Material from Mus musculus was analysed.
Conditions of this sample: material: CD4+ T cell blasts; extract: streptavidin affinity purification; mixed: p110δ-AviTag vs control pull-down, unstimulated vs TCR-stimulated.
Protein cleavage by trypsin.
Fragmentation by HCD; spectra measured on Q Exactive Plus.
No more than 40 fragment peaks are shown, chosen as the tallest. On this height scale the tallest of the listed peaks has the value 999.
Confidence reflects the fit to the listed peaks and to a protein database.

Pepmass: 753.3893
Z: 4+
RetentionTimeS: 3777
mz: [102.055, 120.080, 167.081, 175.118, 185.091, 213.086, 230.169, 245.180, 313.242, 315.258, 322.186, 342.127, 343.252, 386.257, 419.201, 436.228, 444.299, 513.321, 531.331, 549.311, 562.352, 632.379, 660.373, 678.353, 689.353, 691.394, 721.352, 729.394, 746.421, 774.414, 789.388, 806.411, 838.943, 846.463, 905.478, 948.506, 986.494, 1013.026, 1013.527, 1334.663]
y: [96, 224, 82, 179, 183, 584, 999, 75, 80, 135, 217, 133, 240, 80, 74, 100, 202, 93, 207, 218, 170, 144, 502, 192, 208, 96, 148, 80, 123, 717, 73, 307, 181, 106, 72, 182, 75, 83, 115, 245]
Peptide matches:
1. (+229.16)-ITSENPDEGFK(+229.16)PSSGTVQELNFR, 0.99
Calculated monoisotopic mass: 3009.5449 Da; Explained intensity: 92%; Backbone bonds with an ion: 16 of 22; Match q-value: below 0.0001; Stretches of unproven order: P6-D7, G9-F10, P12-T16
Explained peaks:
tag ion	230.169
b5	774.414
int PD	213.086
b4	660.373
y6	806.411
y12	1334.663
b1	343.252
imm(F)	120.080
y4	549.311
y2	322.186
b3	531.331
b2	444.299
y5	678.353
int PS	185.091
y15(2+)	948.506
b11(2+)	838.943
y1	175.118
int GFK(+229.16)	562.352
a4	632.379
a1	315.258
int PDE	342.127
a5	746.421
y16(2+) M+1	1013.527
y13(2+)	846.463
y3	436.228
int EGFK(+229.16)	691.394
imm(E)	102.055
b3-18	513.321
y16(2+)	1013.026
int PS-18	167.081
b7	986.494
y3-17	419.201
y6-17	789.388
y7	905.478